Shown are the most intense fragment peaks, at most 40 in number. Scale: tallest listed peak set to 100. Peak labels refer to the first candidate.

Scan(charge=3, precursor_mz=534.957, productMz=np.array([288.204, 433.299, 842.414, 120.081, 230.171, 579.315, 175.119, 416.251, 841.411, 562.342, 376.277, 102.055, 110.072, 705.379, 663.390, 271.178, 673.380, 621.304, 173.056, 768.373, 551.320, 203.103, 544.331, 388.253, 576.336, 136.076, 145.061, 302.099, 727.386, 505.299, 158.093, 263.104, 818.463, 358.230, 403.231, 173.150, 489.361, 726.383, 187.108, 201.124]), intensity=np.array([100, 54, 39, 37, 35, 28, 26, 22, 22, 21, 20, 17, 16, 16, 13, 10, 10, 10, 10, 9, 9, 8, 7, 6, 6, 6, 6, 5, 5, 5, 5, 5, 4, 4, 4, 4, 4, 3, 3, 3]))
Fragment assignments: imm. E (102.055) | imm. F (120.081) | imm. Y (136.076) | tag ion (230.171) | y1 (376.277) | a1 (388.253) | b1 (416.251) | y2 (433.299) | y3-18 (544.331) | a2 (551.320) | y3 (562.342) | b2 (579.315) | y4 (663.390) | b3 (726.383) | b4 (841.411)
Rank 1: [+229.1629]-WYFDVTEGK[+229.1629], 0.99
Calculated mass: 1601.8495 Da; Share of listed intensity explained: 49%; Bonds covered: 8 of 8; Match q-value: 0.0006; Protein's organism: Homo sapiens; Residues whose order the peaks leave open: none

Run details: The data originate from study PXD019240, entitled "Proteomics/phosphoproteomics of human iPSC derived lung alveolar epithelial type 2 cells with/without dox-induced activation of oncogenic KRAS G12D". The sample is from Homo sapiens. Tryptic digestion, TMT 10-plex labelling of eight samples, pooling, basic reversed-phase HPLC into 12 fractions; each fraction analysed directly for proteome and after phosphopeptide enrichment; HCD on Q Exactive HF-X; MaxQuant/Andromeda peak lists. Sample conditions: strain: iPSC line with NKX2-1 GFP and SFTPC tdTomato reporters; material: iPSC-derived alveolar epithelial type 2 cells; genotype: doxycycline-inducible KRAS G12D in AAVS1; extract: whole proteome; tmt mix: doxycycline vs vehicle. The protease used was trypsin. Acquisition instrument: Q Exactive HF-X. The peak lists were processed by MaxQuant, which moves fragments of known charge to their 1+ m/z.